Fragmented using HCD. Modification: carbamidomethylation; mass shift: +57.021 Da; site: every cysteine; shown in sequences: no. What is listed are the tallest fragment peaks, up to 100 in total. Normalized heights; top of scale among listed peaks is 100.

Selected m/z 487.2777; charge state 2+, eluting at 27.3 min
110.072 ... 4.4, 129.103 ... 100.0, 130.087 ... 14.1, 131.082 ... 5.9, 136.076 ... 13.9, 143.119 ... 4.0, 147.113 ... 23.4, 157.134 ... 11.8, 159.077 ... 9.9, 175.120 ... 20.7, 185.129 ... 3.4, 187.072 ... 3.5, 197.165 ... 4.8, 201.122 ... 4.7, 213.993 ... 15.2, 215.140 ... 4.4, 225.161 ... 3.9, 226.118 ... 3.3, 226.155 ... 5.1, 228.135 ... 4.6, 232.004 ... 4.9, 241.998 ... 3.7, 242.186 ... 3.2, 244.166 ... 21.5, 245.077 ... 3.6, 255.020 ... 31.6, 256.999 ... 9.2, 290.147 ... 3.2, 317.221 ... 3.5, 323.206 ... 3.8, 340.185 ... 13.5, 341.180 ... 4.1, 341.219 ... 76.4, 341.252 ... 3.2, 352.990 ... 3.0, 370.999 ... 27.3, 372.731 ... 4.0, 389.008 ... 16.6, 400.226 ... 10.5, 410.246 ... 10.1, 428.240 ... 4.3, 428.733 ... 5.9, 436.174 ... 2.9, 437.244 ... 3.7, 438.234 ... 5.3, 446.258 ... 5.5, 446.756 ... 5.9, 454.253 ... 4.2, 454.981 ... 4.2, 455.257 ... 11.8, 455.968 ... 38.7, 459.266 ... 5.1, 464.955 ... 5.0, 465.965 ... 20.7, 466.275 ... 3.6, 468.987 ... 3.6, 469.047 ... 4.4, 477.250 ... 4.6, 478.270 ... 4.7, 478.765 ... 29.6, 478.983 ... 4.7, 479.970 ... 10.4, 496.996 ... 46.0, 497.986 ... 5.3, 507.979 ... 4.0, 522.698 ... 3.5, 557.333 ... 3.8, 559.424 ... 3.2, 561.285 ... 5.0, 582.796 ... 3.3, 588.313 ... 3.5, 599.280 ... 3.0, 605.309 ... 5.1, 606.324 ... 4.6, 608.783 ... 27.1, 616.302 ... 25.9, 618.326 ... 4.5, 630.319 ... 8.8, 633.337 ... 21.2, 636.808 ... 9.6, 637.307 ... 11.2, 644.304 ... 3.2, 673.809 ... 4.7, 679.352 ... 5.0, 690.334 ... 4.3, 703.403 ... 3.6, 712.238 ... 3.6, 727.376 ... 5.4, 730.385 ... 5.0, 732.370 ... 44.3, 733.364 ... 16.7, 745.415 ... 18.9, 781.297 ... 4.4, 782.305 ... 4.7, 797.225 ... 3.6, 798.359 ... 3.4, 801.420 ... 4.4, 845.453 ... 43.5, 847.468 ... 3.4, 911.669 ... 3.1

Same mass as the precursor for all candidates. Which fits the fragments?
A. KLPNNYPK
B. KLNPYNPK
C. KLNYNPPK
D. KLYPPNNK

The answer is C, KLNYNPPK.

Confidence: 99%
Marked peaks: 129.10 is y1-H2O, 130.09 is y1-NH3, 136.08 is immonium Y, 147.11 is y1, 225.16 is b2-NH3, 226.16 is y2-H2O, 228.14 is y4^2, 242.19 is b2, 244.17 is y2, 323.21 is y3-H2O, 341.22 is y3, 438.23 is y4-NH3, 455.26 is y4, 478.27 is prec-H2O^2, 478.77 is prec-NH3^2, 618.33 is y5, 633.34 is b5, 730.39 is b6, 732.37 is y6, 845.45 is y7